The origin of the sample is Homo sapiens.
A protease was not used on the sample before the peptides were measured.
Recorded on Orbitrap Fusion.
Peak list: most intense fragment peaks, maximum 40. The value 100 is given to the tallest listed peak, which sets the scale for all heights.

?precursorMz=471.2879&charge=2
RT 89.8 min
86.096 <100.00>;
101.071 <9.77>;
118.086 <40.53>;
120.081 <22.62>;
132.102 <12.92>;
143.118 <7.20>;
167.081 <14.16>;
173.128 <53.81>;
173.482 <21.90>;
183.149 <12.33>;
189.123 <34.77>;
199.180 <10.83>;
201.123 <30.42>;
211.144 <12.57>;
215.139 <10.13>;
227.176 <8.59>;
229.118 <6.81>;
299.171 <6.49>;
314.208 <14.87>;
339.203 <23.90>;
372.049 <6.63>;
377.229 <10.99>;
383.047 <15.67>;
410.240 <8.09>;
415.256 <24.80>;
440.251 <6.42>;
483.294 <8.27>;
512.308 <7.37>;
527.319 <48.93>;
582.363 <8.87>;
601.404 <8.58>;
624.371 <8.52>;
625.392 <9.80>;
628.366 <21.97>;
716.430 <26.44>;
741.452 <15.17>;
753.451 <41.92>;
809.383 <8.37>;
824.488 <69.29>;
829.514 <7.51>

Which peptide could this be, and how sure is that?
1. SLITPLQAV (99%)

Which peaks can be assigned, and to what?
118.09 -> y1; 189.12 -> y2; 527.32 -> y5; 628.37 -> y6; 741.45 -> y7; 201.12 -> b2; 314.21 -> b3; 415.26 -> b4; 512.31 -> b5; 625.39 -> b6; 753.45 -> b7; 824.49 -> b8; 299.17 -> y3-18; 173.13 -> a2; 183.15 -> internal PL-28; 199.18 -> internal LI-28; 211.14 -> internal PL; 215.14 -> internal IT; 227.18 -> internal LI; 339.20 -> internal PLQ; 410.24 -> internal PLQA; 440.25 -> internal TPLQ; 86.10 -> Imm-L/I; 101.07 -> Imm-Q

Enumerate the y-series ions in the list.
y1, y2, y5, y6 and y7.